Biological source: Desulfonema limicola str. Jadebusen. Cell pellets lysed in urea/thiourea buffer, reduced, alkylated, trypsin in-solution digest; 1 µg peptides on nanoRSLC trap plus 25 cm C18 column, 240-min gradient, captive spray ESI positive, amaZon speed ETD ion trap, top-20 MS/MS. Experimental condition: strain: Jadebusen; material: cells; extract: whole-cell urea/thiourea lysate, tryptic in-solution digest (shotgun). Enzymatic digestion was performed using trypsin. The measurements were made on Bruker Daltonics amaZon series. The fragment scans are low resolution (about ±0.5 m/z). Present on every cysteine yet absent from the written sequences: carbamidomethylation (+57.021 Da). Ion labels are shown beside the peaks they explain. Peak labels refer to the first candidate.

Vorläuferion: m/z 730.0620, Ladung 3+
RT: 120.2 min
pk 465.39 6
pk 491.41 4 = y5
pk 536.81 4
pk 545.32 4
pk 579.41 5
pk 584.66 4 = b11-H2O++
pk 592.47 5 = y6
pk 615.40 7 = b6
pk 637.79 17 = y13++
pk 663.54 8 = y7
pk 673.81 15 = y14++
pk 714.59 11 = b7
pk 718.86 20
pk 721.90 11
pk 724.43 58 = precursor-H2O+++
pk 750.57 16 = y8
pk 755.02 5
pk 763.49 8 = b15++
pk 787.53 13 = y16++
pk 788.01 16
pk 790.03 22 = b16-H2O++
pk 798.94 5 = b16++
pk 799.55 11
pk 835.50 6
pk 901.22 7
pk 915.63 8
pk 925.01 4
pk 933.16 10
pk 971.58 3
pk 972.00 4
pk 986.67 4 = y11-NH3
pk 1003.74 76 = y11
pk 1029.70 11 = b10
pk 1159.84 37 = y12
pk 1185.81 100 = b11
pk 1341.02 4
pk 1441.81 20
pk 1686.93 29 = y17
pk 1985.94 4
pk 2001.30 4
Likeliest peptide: GMSLILVEADRPGVSATSVGTK, very strong
Chemical formula: C93H162N26O32S
Calculated monoisotopic mass: 2187.1569 Da
Precursor error: +3.3 ppm
Explained intensity: 74%
Cleavages seen: 11 of 21
Protein's organism: Desulfonema limicola
Precursor neutral mass: 2187.164 Da
Order taken from the database: G1-I5, P12-V14, S18-K22